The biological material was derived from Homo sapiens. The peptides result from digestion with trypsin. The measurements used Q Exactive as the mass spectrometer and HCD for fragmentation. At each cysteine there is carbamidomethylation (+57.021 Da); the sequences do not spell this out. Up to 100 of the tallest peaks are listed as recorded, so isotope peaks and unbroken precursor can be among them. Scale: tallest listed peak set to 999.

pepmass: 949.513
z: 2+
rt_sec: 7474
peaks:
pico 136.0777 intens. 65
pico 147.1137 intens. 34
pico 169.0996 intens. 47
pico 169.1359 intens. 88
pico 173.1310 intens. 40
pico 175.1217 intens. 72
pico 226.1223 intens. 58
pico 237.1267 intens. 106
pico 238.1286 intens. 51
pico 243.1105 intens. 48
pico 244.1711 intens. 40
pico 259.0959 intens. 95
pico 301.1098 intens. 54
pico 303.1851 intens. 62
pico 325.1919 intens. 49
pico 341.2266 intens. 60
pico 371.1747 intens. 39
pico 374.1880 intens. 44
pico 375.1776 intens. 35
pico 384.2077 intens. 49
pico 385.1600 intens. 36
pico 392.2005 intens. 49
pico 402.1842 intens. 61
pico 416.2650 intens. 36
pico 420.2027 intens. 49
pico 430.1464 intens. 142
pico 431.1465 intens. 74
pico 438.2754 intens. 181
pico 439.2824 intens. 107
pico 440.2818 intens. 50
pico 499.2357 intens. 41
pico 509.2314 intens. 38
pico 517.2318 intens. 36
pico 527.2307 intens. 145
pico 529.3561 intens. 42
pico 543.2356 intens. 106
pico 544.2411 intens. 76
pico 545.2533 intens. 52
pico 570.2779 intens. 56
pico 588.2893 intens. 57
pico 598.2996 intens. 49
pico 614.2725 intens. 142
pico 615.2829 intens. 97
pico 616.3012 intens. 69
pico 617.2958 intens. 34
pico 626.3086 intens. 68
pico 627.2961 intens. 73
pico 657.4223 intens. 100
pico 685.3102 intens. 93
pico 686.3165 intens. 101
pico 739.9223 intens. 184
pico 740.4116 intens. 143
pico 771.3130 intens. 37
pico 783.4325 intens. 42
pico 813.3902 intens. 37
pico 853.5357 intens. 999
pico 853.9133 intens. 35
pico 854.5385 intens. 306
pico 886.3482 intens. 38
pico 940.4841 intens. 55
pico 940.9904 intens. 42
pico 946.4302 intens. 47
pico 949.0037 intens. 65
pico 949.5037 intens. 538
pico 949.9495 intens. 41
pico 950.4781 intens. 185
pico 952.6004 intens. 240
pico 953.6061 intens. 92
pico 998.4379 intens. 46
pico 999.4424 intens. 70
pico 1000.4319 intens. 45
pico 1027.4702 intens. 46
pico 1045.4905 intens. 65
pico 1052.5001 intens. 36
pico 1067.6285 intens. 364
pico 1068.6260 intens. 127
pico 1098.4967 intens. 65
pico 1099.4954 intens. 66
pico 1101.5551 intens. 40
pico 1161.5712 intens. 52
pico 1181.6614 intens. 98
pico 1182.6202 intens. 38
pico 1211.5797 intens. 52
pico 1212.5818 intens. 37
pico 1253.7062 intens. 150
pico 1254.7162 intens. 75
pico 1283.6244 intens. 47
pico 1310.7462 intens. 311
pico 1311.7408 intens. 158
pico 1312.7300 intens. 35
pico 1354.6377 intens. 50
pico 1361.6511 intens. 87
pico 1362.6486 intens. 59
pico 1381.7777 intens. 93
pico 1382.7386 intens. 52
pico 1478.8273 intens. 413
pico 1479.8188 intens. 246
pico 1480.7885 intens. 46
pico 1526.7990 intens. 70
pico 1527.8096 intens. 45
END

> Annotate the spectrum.
175.1217 is y(1)+ +R, 303.1851 is y(2)+ +Q, 416.2650 is y(3)+ +I, 529.3561 is y(4)+ +L, 657.4223 is y(6)+ +GA, 853.5357 is y(8)+ +PV, 952.6004 is y(9)+ +V, 1067.6285 is y(10)+ +D, 1253.7062 is y(11)+ +W, 1310.7462 is y(12)+ +G, 1381.7777 is y(13)+ +A, 1478.8273 is y(14)+ +P, 739.9223 is y(14)++, 783.4325 is y(15)++ +S, 517.2318 is b(6)+, 588.2893 is b(7)+ +A, 946.4302 is b(10)+ +GWD, 1045.4905 is b(11)+ +V, 402.1842 is b(5)-H2O+, 499.2357 is b(6)-H2O+, 570.2779 is b(7)-H2O+, 627.2961 is b(8)-H2O+, 813.3902 is b(9)-H2O+, 1027.4702 is b(11)-H2O+, 940.4841 is prec-H2O++, 169.0996 is internal PA, 226.1223 is internal PAG, 325.1919 is internal PVGA, 438.2754 is internal PVGAL, 527.2307 is internal PAGWD, 439.2824 is internal PVGAL 13C, 440.2818 is internal PVGAL 13C2, 854.5385 is y(8)+ 13C, 940.9904 is prec-H2O++ 13C, 953.6061 is y(9)+ 13C, 1068.6260 is y(10)+ 13C, 1254.7162 is y(11)+ 13C, 1311.7408 is y(12)+ 13C, 1479.8188 is y(14)+ 13C

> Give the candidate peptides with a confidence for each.
AGFGSPAGWDVPVGALIQR
ID confidence: very strong, 99%